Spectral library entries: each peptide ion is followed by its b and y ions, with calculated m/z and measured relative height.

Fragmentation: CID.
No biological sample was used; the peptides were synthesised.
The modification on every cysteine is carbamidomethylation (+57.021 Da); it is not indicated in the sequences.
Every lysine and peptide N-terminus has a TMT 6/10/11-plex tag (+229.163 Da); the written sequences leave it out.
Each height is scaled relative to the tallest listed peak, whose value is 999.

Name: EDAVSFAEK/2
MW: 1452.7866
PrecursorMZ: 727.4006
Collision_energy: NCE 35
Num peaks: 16
359.213 150 b1
376.276 370 y1
474.240 999 b2
505.318 250 y2
545.277 420 b3
576.355 290 y3
644.345 500 b4
723.424 30 y4
731.377 60 b5
810.456 739 y5
878.446 150 b6
909.524 290 y6
949.483 210 b7
980.561 889 y7
1078.525 360 b8
1095.588 250 y8

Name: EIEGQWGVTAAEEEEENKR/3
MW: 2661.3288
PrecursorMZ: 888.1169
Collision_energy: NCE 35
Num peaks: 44
323.714 133 y3 2+
359.213 300 b1
388.235 155 y4 2+
452.756 155 y5 2+
472.297 322 b2
517.277 200 y6 2+
532.377 33 y2
581.799 255 y7 2+
601.339 588 b3
646.420 166 y3
658.361 144 b4
681.839 178 y9 2+
717.357 111 y10 2+
767.881 355 y11 2+
775.462 89 y4
786.419 810 b5
817.415 111 y12 2+
845.926 355 y13 2+
904.505 166 y5
938.966 533 y14 2+
972.499 333 b6
1002.995 78 y15 2+
1029.520 577 b7
1031.506 999 y16 2+
1033.548 166 y6
1096.027 511 y17 2+
1128.589 377 b8
1152.569 699 y18 2+
1162.590 178 y7
1229.636 89 b9
1244.616 511 b18 2+
1291.633 178 y8
1300.673 89 b10
1362.670 244 y9
1371.711 89 b11
1433.707 133 y10
1500.753 144 b12
1534.755 189 y11
1629.796 67 b13
1633.823 22 y12
1690.844 67 y13
1758.838 67 b14
1876.924 33 y14
1887.881 44 b15

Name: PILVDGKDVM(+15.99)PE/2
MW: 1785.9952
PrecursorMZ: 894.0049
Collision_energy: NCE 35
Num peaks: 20
392.149 20 y3
440.307 110 b2
553.391 170 b3
591.387 70 b7 2+
648.900 999 b8 2+
652.460 130 b4
698.434 579 b9 2+
730.897 10 y11 2+
767.486 819 b5
771.952 739 b10 2+
820.478 50 b11 2+
824.508 20 b6
1020.523 450 y7
1135.550 90 y8
1181.766 20 b7
1234.619 60 y9
1296.793 50 b8
1347.703 50 y10
1395.861 70 b9
1542.897 20 b10

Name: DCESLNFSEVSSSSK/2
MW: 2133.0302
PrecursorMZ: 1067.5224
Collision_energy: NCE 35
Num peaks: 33
345.197 230 b1
376.276 200 y1
463.308 130 y2
476.761 90 y7 2+
505.228 170 b2
550.340 230 y3
593.811 10 y9 2+
634.270 470 b3
637.372 310 y4
707.375 20 y11 2+
721.302 390 b4
724.404 739 y5
815.412 60 y13 2+
823.472 490 y6
834.386 370 b5
895.427 240 y14 2+
948.429 999 b6
952.515 300 y7
1039.547 959 y8
1095.498 480 b7
1182.530 240 b8
1186.615 529 y9
1300.658 689 y10
1311.572 539 b9
1410.641 629 b10
1413.742 260 y11
1497.673 140 b11
1500.774 390 y12
1584.705 60 b12
1629.817 100 y13
1671.737 50 b13
1758.769 90 b14
1789.848 280 y14

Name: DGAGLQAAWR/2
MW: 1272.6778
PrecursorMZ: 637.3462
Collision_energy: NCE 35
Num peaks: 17
345.197 490 b1
361.198 60 y2
402.219 130 b2
432.235 70 y3
473.256 180 b3
503.272 110 y4
530.277 480 b4
631.331 30 y5
643.361 180 b5
744.415 70 y6
771.420 450 b6
801.437 290 y7
842.457 460 b7
872.474 130 y8
913.494 959 b8
929.495 999 y9
1099.573 210 b9

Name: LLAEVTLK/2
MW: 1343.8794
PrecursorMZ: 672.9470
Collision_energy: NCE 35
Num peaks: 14
343.254 589 b1
376.276 509 y1
456.338 609 b2
489.360 380 y2
527.375 509 b3
590.407 809 y3
656.418 889 b4
689.476 669 y4
755.486 609 b5
818.518 579 y5
856.534 320 b6
889.556 999 y6
969.618 130 b7
1002.640 989 y7

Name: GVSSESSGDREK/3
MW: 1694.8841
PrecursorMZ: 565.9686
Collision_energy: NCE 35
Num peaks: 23
188.642 12 y1 2+
287.192 73 b1
331.213 585 y3 2+
376.276 292 y1
386.260 97 b2
417.238 85 y5 2+
460.754 24 y6 2+
473.292 158 b3
504.270 999 y7 2+
505.318 353 y2
596.294 146 b10 2+
612.307 85 y9 2+
655.823 195 y10 2+
660.815 97 b11 2+
661.419 207 y3
689.367 670 b5
705.357 85 y11 2+
776.446 110 y4
833.468 12 y5
863.431 49 b7
920.500 37 y6
1035.479 231 b9
1310.639 12 y10